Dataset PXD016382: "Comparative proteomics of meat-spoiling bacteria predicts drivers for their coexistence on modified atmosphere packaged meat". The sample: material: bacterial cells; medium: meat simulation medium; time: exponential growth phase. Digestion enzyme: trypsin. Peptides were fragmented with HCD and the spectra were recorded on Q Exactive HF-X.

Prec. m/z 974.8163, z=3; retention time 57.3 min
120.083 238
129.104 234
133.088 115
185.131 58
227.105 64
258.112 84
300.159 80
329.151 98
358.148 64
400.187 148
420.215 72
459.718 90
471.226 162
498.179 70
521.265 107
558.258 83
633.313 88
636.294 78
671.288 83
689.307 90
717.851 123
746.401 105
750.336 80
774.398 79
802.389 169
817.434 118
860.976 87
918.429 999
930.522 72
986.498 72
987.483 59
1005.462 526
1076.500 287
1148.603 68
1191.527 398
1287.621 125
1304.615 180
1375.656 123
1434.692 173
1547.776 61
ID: GAEAAASMIKPEMFIALDASPANDTTGDK (secure)
Modified residues: none
Chemical formula: C124H200N32O45S2
Monoisotopic mass: 2921.3787 Da
Precursor error: +16.5 ppm
Share of listed intensity explained: 86%
Residues whose order the peaks leave open: G1-E3, K10-M13, P21-A22, T26-K29
Peak labels:
120.083,imm(F)
129.104,y1-H2O
185.131,internal IA
227.105,internal PE
258.112,b3
300.159,internal ALD
329.151,b4
358.148,internal PEM
400.187,b5
420.215,y4
459.718,y9++
471.226,b6
521.265,y5
558.258,b7
636.294,y6
671.288,b8-H2O
689.307,b8
717.851,b14++
750.336,y7
774.398,b15++
802.389,b9
918.429,y9
1005.462,y10
1076.500,y11
1191.527,y12
1287.621,b13
1304.615,y13
1375.656,y14
1434.692,b14
1547.776,b15